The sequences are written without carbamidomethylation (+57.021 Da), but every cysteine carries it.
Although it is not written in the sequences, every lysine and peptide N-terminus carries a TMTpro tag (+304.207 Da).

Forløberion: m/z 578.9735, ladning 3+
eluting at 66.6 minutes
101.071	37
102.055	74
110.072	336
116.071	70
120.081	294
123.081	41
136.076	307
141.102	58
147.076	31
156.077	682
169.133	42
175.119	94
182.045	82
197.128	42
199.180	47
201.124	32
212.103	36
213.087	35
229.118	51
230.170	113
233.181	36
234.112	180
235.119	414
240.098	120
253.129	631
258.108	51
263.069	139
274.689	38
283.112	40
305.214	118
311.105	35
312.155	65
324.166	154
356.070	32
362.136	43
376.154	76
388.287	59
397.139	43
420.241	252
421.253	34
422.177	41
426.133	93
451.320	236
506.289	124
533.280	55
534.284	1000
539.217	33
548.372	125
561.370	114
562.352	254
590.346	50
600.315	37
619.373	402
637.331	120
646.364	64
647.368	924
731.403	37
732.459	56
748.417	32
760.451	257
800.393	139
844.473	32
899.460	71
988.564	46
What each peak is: [(110.07, "imm(H)"), (136.08, "imm(Y)"), (156.08, "y1"), (201.12, "int. LD-CO"), (229.12, "int. LD"), (235.12, "y2-H2O"), (253.13, "y2"), (263.07, "int. DM(+15.99)"), (283.11, "int. M(+15.99)Y-CO"), (305.21, "cleaved tag"), (311.11, "int. M(+15.99)Y"), (324.17, "y3"), (376.15, "int. LDM(+15.99)"), (420.24, "b1"), (426.13, "int. DM(+15.99)Y"), (506.29, "a2"), (534.28, "b2"), (539.22, "int. LDM(+15.99)Y"), (600.32, "y5"), (619.37, "a3"), (647.37, "b3"), (732.46, "a4"), (760.45, "b4"), (988.56, "b6")]
First choice: DNLLLDM(+15.99)YLAPH, 99%
Calculated mass: 1733.8983 Da
Error: +0.2 ppm
Share of listed intensity explained: 66%
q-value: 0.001
Protein match: COP9 signalosome complex subunit 1 (GPS1, Q13098)
Measured neutral mass: 1733.899 Da
Termini: one end was not made by the enzyme
Residues whose order the peaks leave open: L5-D6, Y8-L9

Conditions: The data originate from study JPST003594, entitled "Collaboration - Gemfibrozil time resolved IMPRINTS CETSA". Species of origin: Homo sapiens. Experimental condition: strain: PC3; fraction: 8. The digestion used trypsin. These are HCD spectra acquired on Q Exactive.